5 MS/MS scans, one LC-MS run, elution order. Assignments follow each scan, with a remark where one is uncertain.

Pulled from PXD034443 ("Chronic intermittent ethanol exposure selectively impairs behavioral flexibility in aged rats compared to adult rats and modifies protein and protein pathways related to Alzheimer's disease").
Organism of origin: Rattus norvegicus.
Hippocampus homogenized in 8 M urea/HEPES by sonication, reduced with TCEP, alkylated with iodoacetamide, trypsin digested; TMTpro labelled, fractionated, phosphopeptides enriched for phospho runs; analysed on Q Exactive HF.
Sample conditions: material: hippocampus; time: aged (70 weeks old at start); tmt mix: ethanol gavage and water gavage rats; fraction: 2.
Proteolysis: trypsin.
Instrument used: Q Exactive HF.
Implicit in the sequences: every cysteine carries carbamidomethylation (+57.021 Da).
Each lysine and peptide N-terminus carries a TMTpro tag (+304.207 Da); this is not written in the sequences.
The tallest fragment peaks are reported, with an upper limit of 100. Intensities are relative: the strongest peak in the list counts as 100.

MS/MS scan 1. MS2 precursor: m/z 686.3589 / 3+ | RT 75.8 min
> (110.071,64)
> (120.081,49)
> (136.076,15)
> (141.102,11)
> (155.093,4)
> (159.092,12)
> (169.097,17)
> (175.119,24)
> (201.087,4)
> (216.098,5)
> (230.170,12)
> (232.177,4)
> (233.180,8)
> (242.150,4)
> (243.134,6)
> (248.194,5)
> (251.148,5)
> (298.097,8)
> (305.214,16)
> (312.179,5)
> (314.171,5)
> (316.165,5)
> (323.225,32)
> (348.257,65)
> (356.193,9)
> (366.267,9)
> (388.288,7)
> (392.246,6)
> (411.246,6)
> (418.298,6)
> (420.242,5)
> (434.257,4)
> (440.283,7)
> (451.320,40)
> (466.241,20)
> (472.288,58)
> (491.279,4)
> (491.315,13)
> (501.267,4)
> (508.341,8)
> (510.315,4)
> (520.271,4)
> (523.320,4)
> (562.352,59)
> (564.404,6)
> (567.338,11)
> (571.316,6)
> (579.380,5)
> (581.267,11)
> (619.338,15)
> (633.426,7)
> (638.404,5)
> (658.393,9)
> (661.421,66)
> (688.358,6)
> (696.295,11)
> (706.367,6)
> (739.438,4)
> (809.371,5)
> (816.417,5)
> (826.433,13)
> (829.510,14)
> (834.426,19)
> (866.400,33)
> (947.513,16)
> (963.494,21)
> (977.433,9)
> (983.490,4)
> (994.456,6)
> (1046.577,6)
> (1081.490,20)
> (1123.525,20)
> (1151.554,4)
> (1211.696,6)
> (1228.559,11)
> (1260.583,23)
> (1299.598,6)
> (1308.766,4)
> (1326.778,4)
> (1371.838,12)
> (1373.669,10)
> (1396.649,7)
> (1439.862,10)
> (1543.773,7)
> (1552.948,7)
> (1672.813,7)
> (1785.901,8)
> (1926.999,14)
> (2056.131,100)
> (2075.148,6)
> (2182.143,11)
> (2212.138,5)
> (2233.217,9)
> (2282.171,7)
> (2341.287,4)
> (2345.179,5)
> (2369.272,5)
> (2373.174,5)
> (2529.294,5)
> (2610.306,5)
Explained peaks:
m/z 175.119: y1 +R
m/z 466.241: y4 +YGA
m/z 581.267: y5 +D
m/z 696.295: y6 +D
m/z 809.371: y7 +L
m/z 866.400: y8 +G
m/z 994.456: y9 +Q
m/z 1081.490: y10 +S
m/z 1228.559: y11 +F
m/z 1299.598: y12 +A
m/z 1396.649: y13 +P
m/z 392.246: b1 +S
m/z 491.315: b2 +V
m/z 562.352: b3 +A
m/z 661.421: b4 +V
m/z 829.510: b6 +PA
m/z 977.433: y9-NH3
m/z 633.426: a4
m/z 316.165: PAF internal
m/z 120.081: F immonium
m/z 136.076: Y immonium
m/z 305.214: tag ion
Rank 1: SVAVPAFSQGLDDYGAR
Assignment confidence: 0.99

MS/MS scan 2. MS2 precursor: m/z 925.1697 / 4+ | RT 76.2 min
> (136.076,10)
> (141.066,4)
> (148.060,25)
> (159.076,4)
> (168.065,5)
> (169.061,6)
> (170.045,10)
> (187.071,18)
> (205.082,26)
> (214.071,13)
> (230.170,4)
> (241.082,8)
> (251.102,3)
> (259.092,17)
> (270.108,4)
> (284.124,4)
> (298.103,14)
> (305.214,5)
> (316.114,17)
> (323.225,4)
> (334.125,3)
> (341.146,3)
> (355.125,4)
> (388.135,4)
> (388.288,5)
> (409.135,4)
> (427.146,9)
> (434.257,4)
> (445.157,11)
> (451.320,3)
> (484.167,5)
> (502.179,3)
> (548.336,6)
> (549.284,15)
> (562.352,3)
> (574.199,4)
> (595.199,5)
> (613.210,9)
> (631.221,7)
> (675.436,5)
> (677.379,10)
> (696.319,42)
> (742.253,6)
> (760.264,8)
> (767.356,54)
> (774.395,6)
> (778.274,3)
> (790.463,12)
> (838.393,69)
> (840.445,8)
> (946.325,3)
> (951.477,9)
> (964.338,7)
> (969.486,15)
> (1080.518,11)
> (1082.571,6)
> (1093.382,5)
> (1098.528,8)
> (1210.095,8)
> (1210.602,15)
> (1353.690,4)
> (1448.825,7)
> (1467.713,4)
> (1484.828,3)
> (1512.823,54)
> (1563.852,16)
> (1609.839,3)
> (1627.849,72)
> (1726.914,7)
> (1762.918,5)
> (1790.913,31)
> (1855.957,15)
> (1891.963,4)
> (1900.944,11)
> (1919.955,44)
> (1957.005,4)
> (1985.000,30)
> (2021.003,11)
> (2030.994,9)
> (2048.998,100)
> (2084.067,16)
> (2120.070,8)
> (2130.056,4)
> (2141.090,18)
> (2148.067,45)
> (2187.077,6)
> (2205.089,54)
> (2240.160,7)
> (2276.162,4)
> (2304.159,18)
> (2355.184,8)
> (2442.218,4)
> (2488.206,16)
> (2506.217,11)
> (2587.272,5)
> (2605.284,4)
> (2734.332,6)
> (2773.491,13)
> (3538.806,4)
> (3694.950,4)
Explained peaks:
m/z 148.060: y1 +E
m/z 334.125: y3 +GE
m/z 778.274: y7
m/z 964.338: y9 +GE
m/z 1093.382: y10 +E
m/z 434.257: b1 +E
m/z 549.284: b2 +D
m/z 696.319: b3 +M(ox)
m/z 767.356: b4 +A
m/z 838.393: b5 +A
m/z 951.477: b6 +L
m/z 1080.518: b7 +E
m/z 1512.823: b8 +K
m/z 1627.849: b9 +D
m/z 1790.913: b10 +Y
m/z 1919.955: b11 +E
m/z 2048.998: b12 +E
m/z 2148.067: b13 +V
m/z 2205.089: b14 +G
m/z 2304.159: b15 +V
m/z 1210.095: b16^2 +D
m/z 2506.217: b17 +S
m/z 2605.284: b18 +V
m/z 2734.332: b19 +E
m/z 259.092: y2-H2O
m/z 316.114: y3-H2O
m/z 445.157: y4-H2O
m/z 574.199: y5-H2O
m/z 760.264: y7-H2O
m/z 946.325: y9-H2O
m/z 774.395: b5-CH4SO
m/z 1448.825: b8-CH4SO
m/z 1563.852: b9-CH4SO
m/z 1609.839: b9-H2O
m/z 1726.914: b10-CH4SO
m/z 1855.957: b11-CH4SO
m/z 1985.000: b12-CH4SO
m/z 2030.994: b12-H2O
m/z 2084.067: b13-CH4SO
m/z 2130.056: b13-H2O
m/z 2141.090: b14-CH4SO
m/z 2187.077: b14-H2O
m/z 2240.160: b15-CH4SO
m/z 2355.184: b16-CH4SO
m/z 2442.218: b17-CH4SO
m/z 2488.206: b17-H2O
m/z 2587.272: b18-H2O
m/z 1484.828: a8
m/z 1762.918: a10
m/z 1891.963: a11
m/z 2021.003: a12
m/z 2120.070: a13
m/z 2276.162: a15
m/z 159.076: EG-CO internal
m/z 169.061: EG-H2O internal
m/z 187.071: EG internal
m/z 388.135: EEE internal
m/z 548.336: KD internal
m/z 562.352: EK internal
m/z 675.436: LEK internal
m/z 677.379: EKD internal
m/z 790.463: LEKD internal
m/z 840.445: EKDY internal
m/z 136.076: Y immonium
m/z 305.214: tag ion
m/z 1210.602: b16^2+i
Rank 1: EDM(ox)AALEKDYEEVGVDSVEGEGEEEGEE
Assignment confidence: 0.98

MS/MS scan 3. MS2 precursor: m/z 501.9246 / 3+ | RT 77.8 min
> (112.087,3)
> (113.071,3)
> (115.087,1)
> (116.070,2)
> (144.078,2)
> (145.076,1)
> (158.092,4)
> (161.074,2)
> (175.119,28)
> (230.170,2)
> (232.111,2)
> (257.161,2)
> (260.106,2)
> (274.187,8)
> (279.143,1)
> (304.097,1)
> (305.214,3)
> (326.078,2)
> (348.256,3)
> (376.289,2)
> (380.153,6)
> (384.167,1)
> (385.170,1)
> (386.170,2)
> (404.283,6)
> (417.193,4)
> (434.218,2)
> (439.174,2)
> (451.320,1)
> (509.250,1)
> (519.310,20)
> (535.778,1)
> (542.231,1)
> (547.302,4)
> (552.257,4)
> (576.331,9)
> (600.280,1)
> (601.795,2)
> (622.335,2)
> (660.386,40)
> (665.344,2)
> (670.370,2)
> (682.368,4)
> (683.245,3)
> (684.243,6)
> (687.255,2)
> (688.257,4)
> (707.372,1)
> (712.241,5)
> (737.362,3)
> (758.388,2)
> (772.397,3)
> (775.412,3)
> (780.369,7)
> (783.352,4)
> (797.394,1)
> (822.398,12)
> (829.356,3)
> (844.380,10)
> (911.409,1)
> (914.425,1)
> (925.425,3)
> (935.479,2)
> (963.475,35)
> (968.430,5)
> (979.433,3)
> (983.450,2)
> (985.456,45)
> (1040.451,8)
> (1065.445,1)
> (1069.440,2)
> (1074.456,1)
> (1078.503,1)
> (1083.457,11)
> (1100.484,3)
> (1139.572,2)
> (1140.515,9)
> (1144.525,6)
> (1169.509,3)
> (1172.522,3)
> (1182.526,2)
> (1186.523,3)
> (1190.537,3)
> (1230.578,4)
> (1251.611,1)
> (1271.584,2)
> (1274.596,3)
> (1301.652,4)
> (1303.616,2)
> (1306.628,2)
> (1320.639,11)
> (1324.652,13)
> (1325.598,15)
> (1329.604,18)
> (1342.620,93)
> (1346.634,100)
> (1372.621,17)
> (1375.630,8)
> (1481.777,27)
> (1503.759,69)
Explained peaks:
m/z 175.119: y1 +R
m/z 274.187: y2 +V
m/z 434.218: y3 +C
m/z 547.302: y4 +L
m/z 660.386: y5 +I
m/z 797.394: y6 +D(na)
m/z 985.456: y8 +GM
m/z 1100.484: y9 +D
m/z 404.283: b1 +V
m/z 519.310: b2 +D
m/z 576.331: b3 +G
m/z 707.372: b4 +M
m/z 844.380: b5 +D(na)
m/z 1230.578: b8 +ILC
m/z 158.092: y1-NH3
m/z 257.161: y2-NH3
m/z 417.193: y3-NH3
m/z 780.369: y6-NH3
m/z 911.409: y7-NH3
m/z 968.430: y8-NH3
m/z 1083.457: y9-NH3
m/z 542.231: y9-NH3^2
m/z 376.289: a1
m/z 1503.759: precursor
m/z 304.097: DGM internal
m/z 326.078: GMD(na) internal
m/z 112.087: R-NH3 immonium
m/z 305.214: tag ion
Rank 1: VDGMDILCVR with a sodium ion in place of a proton (+21.982 Da); the site is not settled
Assignment confidence: 0.90

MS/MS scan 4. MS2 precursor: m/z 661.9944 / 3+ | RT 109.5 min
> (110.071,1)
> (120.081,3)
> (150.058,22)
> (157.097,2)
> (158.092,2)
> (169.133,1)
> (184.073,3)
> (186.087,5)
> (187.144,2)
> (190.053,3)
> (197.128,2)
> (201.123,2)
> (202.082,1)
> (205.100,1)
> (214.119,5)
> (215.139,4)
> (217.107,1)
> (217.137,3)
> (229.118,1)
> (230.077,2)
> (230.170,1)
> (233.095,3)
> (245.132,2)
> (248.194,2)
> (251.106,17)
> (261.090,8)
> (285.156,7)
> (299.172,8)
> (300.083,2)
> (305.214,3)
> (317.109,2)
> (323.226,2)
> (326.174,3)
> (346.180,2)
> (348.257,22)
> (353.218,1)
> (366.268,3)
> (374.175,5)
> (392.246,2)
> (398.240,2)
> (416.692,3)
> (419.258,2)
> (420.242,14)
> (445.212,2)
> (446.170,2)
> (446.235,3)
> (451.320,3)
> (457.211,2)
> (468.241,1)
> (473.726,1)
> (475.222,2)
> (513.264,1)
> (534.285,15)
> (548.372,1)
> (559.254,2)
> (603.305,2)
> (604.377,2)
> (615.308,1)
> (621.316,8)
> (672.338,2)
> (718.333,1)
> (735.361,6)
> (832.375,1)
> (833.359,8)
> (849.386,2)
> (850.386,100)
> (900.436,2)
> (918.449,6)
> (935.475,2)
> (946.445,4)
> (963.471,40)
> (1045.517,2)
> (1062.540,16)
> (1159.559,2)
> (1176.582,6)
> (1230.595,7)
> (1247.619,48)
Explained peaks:
m/z 150.058: y1 +M
m/z 251.106: y2 +T
m/z 419.258: b1 +N
m/z 534.285: b2 +N(deam)
m/z 621.316: b3 +S
m/z 735.361: b4 +N
m/z 850.386: b5 +D
m/z 963.471: b6 +I
m/z 1062.540: b7 +V
m/z 1176.582: b8 +N
m/z 1247.619: b9 +A
m/z 233.095: y2-H2O
m/z 346.180: y3-H2O
m/z 475.222: y4-H2O
m/z 603.305: b3-H2O
m/z 718.333: b4-NH3
m/z 832.375: b5-H2O
m/z 833.359: b5-NH3
m/z 946.445: b6-NH3
m/z 1045.517: b7-NH3
m/z 1159.559: b8-NH3
m/z 1230.595: b9-NH3
m/z 935.475: a6
m/z 158.092: NA-CO internal
m/z 184.073: SN-H2O internal
m/z 186.087: NA internal
m/z 187.144: LT-CO internal
m/z 197.128: LT-H2O internal
m/z 201.123: DI-CO internal
m/z 202.082: SN internal
m/z 214.119: VN internal
m/z 215.139: LT internal
m/z 217.137: IM-CO internal
m/z 229.118: DI internal
m/z 230.077: ND internal
m/z 245.132: IM internal
m/z 261.090: ME internal
m/z 285.156: VNA internal
m/z 299.172: NAI internal
m/z 317.109: N(deam)SN internal
m/z 374.175: IME internal
m/z 398.240: IVNA internal
m/z 445.212: AIME internal
m/z 305.214: tag ion
Rank 1: NN(deam)SNDIVNAIMELTM
Assignment confidence: 0.50
Next best: N(deam)NSNDIVNAIMELTM 0.50

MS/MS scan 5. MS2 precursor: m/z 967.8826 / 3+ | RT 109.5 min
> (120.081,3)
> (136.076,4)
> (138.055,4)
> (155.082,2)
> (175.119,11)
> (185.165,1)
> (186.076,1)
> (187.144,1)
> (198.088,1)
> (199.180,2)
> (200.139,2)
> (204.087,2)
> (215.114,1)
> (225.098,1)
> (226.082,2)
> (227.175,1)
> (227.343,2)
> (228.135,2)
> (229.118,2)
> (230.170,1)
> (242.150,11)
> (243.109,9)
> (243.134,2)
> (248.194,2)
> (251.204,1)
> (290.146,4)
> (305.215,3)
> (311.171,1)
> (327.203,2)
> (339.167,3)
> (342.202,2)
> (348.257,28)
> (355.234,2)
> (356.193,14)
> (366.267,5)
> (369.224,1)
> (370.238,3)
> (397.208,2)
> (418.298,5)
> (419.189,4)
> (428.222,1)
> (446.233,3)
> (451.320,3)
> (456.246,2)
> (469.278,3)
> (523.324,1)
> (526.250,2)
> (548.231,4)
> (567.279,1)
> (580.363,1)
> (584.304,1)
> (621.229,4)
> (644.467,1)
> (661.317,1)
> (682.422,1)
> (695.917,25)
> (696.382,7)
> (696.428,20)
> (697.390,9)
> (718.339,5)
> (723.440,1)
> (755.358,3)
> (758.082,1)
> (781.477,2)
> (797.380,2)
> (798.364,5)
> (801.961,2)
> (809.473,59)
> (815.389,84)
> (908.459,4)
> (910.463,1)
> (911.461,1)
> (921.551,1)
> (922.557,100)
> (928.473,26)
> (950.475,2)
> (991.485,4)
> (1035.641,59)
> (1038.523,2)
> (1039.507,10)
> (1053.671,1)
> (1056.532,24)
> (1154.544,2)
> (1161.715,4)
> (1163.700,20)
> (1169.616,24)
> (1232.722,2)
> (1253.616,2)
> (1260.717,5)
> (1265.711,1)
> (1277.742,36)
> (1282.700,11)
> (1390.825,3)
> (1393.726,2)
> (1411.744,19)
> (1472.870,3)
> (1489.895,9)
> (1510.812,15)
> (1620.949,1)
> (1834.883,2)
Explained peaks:
m/z 175.119: y1 +R
m/z 290.146: y2 +D
m/z 419.189: y3 +E
m/z 548.231: y4 +E
m/z 661.317: y5 +L
m/z 718.339: y6 +G
m/z 815.389: y7 +P
m/z 928.473: y8 +L
m/z 1056.532: y9 +Q
m/z 1169.616: y10 +L
m/z 1282.700: y11 +L
m/z 1411.744: y12 +E
m/z 1510.812: y13 +V
m/z 418.298: b1 +L
m/z 696.382: b3 +YD
m/z 809.473: b4 +I
m/z 922.557: b5 +I
m/z 1035.641: b6 +L
m/z 1163.700: b7 +Q
m/z 1277.742: b8 +N
m/z 1390.825: b9 +L
m/z 1489.895: b10 +V
m/z 797.380: y7-H2O
m/z 798.364: y7-NH3
m/z 910.463: y8-H2O
m/z 1038.523: y9-H2O
m/z 1039.507: y9-NH3
m/z 1393.726: y12-H2O
m/z 1260.717: b8-NH3
m/z 1472.870: b10-NH3
m/z 781.477: a4
m/z 155.082: PG internal
m/z 199.180: II-CO internal
m/z 200.139: NL-CO internal
m/z 215.114: QN-CO internal
m/z 227.175: II internal
m/z 228.135: NL internal
m/z 229.118: DI internal
m/z 242.150: LQ internal
m/z 243.109: QN internal
m/z 243.134: EL internal
m/z 327.203: NLV internal
m/z 342.202: DII internal
m/z 355.234: ILQ internal
m/z 356.193: LQN internal
m/z 397.208: PGLE internal
m/z 456.246: NLVE internal
m/z 469.278: ILQN internal
m/z 526.250: PGLEE internal
m/z 136.076: Y immonium
m/z 305.215: tag ion
m/z 697.390: b3+i
m/z 911.461: y8-H2O+i
Rank 1: LYDIILQNLVELLQLPGLEEDR at M+1
Assignment confidence: 0.99